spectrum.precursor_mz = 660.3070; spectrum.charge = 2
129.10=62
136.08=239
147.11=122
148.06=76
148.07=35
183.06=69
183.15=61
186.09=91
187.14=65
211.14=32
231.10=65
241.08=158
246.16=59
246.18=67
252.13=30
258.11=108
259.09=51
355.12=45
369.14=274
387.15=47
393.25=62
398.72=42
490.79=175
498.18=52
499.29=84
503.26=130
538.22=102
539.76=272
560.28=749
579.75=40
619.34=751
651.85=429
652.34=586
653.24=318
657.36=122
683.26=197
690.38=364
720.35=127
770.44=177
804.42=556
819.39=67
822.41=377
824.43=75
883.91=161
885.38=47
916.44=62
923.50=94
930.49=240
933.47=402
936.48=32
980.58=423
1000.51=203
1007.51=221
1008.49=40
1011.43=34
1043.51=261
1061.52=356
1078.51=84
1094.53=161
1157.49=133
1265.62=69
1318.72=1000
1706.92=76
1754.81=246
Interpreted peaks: {"y1 +K": 147.11, "y2 +V": 246.18, "y3 +F": 393.25, "y5 +PE": 619.34, "y6 +A": 690.38, "y7 +N": 804.42, "y8 +E": 933.47, "y9 +Q": 1061.52, "b2 +EE": 259.09, "b3 +Q": 387.15, "y1-H2O": 129.10, "y8-NH3": 916.44, "y9-H2O": 1043.51, "b2-H2O": 241.08, "b3-H2O": 369.14, "b4-H2O": 498.18, "b6-H2O": 683.26, "a2": 231.10}
Hits:
* EEQENAPEFVK (confidence 99%)
Mods: none
Molecular formula: C57H86N14O22
Theoretical neutral mass: 1318.6041 Da
Protein match: Protein FAM107B (Fam107b, Q3TGF2)
Organism: Mus musculus
Neutral mass: 1318.599 Da
Peptide ends: one end was not made by the enzyme

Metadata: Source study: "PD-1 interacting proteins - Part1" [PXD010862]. Organism of origin: Mus musculus. Recorded for this sample: material: CD4+ effector T cells; extract: Strep-Tactin affinity purification of PD-1 complexes. Digestion was done with trypsin. Spectra from Orbitrap Fusion Lumos. Fragment m/z values are singly charged equivalents where a charge could be assigned, and as recorded otherwise.